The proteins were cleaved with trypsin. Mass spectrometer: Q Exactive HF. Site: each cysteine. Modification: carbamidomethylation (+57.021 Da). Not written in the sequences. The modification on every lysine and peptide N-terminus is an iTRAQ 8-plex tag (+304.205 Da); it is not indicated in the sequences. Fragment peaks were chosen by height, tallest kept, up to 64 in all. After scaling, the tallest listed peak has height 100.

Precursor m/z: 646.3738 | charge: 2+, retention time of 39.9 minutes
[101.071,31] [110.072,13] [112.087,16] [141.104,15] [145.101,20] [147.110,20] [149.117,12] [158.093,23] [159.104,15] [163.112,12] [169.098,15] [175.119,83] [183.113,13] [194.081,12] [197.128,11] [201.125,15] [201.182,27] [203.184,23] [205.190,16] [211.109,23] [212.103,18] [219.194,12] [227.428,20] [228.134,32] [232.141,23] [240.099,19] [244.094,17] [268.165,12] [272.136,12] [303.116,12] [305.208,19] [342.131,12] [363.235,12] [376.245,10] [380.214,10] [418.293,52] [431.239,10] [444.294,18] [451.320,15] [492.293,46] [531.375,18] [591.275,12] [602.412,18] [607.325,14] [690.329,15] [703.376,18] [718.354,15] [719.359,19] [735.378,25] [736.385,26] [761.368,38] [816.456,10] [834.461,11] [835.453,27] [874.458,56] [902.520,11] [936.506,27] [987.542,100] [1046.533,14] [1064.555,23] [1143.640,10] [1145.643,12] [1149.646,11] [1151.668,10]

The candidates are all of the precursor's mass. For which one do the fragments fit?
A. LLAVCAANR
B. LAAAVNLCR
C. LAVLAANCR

Candidate A.

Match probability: 99%
Interpreted peaks: 112.087 is imm(R-NH3) | 158.093 is y1-NH3 | 175.119 is y1 | 272.136 is y2-NH3 | 418.293 is b1 | 431.239 is y4 | 531.375 is b2 | 591.275 is y5 | 602.412 is b3 | 690.329 is y6 | 761.368 is y7 | 874.458 is y8